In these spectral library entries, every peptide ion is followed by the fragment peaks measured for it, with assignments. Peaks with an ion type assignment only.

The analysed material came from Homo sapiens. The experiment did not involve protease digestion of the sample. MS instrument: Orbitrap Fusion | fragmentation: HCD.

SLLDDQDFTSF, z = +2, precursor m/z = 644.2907
101.071 <12> [immonium Q] 120.080 <100> [immonium F] 166.086 <100> [y1]
173.128 <58> [a2] 201.123 <39> [b2] 253.118 <72> [y2]
314.208 <14> [b3] 354.166 <16> [y3] 672.319 <12> [b6]
787.347 <16> [b7] 934.414 <23> [b8] 1017.448 <21> [b9-H2O]
1035.461 <43> [b9] 1104.485 <22> [b10-H2O] 1122.490 <17> [b10]
How sure: near certain, 99%

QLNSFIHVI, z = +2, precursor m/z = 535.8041
84.045 <15> [immonium Q-NH3] 86.097 <38> [immonium L/I] 87.056 <10> [immonium N]
101.072 <8> [a1] 110.072 <77> [immonium H] 120.082 <12> [immonium F]
132.103 <6> [y1] 202.084 <4> [int NS] 209.142 <14> [int HV-CO]
214.157 <23> [a2] 223.158 <10> [int IH-CO] 224.142 <9> [b2-H2O]
225.126 <8> [b2-NH3] 231.173 <8> [y2] 237.137 <17> [int HV]
242.153 <10> [b2] 251.153 <21> [int IH] 339.170 <11> [b3-NH3]
349.155 <8> [int NSF] 350.223 <7> [y3-H2O] 368.233 <28> [y3]
398.224 <9> [int FIH] 411.722 <21> [b7-H2O^2] 425.219 <5> [b4-H2O]
426.204 <8> [b4-NH3] 461.256 <7> [b8-H2O^2] 470.262 <7> [b8^2]
481.319 <19> [y4] 485.257 <6> [int SFIH] 526.805 <100> [p-H2O^2]
572.290 <11> [b5-H2O] 573.279 <4> [b5-NH3] 628.389 <17> [y5]
685.375 <22> [b6-H2O] 715.422 <12> [y6] 822.435 <5> [b7-H2O]
823.427 <5> [b7-NH3] 829.466 <22> [y7] 840.442 <4> [b7]
922.490 <4> [b8-NH3]
How sure: near certain, 99%

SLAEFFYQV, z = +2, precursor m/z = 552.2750
84.045 <34> [immonium E-H2O] 86.097 <66> [immonium L/I] 101.071 <27> [immonium Q]
102.055 <6> [immonium E] 118.087 <40> [y1] 120.081 <53> [immonium F]
136.076 <100> [immonium Y] 173.129 <78> [a2] 183.114 <15> [b2-H2O]
201.088 <21> [int AE] 201.125 <42> [b2] 228.136 <25> [y2-H2O]
229.120 <22> [y2-NH3] 246.146 <18> [y2] 249.125 <7> [int EF-CO]
267.151 <10> [int FF-CO] 272.162 <14> [b3] 277.120 <8> [int EF]
292.131 <22> [int YQ] 295.146 <8> [int FF] 348.158 <16> [int AEF]
383.195 <7> [b4-H2O] 392.184 <10> [y3-NH3] 401.206 <18> [b4]
409.211 <19> [y3] 439.201 <5> [int FYQ] 495.228 <7> [int AEFF]
520.280 <5> [a5] 530.265 <14> [b5-H2O] 548.276 <16> [b5]
556.281 <8> [y4] 586.270 <8> [int FFYQ] 667.348 <6> [a6]
677.334 <21> [b6-H2O] 695.344 <36> [b6] 703.350 <11> [y5]
840.396 <8> [b7-H2O] 858.408 <19> [b7] 903.430 <15> [y7]
968.453 <5> [b8-H2O] 986.469 <24> [b8]
How sure: near certain, 99%

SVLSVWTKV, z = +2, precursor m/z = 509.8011
84.081 <53> [immonium K-NH3] 86.096 <79> [immonium L/I] 118.086 <10> [y1]
159.092 <14> [immonium W] 159.113 <100> [a2] 169.097 <4> [b2-H2O]
173.128 <8> [int LS-CO] 183.113 <4> [int LS-H2O] 187.108 <52> [b2]
201.123 <6> [int LS] 230.150 <11> [int TK] 246.181 <13> [y2]
282.182 <6> [b3-H2O] 300.192 <13> [b3] 347.229 <9> [y3]
416.230 <4> [int WTK] 416.751 <8> [y7^2] 451.262 <8> [b8^2]
468.283 <5> [b5-H2O] 500.795 <4> [p-H2O^2] 533.308 <18> [y4]
632.379 <10> [y5] 719.408 <30> [y6] 814.481 <4> [y7-H2O]
832.492 <66> [y7] 901.515 <6> [b8]
How sure: near certain, 99%

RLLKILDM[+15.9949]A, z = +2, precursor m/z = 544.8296
84.081 <24> [immonium K-NH3] 86.096 <100> [immonium L/I] 112.087 <6> [immonium R-NH3]
173.092 <36> [y2-CH4SO] 237.090 <20> [y2] 253.166 <11> [b2-NH3]
288.119 <15> [y3-CH4SO] 303.726 <10> [b5-H2O^2] 352.117 <10> [y3]
355.279 <15> [a3] 383.277 <25> [b3] 494.345 <10> [b4-NH3]
511.372 <40> [b4] 512.829 <19> [p-CH4SO^2] 596.461 <24> [a5]
606.445 <7> [b5-H2O] 624.457 <23> [b5] 709.544 <11> [a6]
737.539 <13> [b6] 852.565 <17> [b7]
How sure: near certain, 99%

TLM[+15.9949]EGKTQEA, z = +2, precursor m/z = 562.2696
84.044 <5> [immonium E-H2O] 84.081 <26> [immonium K-NH3] 86.097 <16> [immonium L/I]
90.055 <7> [y1] 101.071 <12> [immonium Q] 102.055 <3> [immonium E]
186.125 <8> [int GK] 187.145 <100> [a2] 201.088 <15> [y2-H2O]
215.140 <19> [b2] 219.098 <5> [y2] 230.114 <6> [int TQ]
249.092 <4> [int M[+15.9949]E-CO] 277.087 <9> [int M[+15.9949]E] 329.146 <4> [y3-H2O]
362.175 <5> [b3] 455.206 <23> [y8^2] 491.218 <6> [b4]
517.748 <25> [b9^2] 530.271 <8> [p-CH4SO^2] 553.266 <8> [p-H2O^2]
633.324 <15> [y6] 676.333 <5> [b6] 744.353 <4> [y7-H2O]
762.367 <21> [y7] 891.391 <4> [y8-H2O] 905.445 <12> [b8]
909.403 <48> [y8]
How sure: near certain, 99%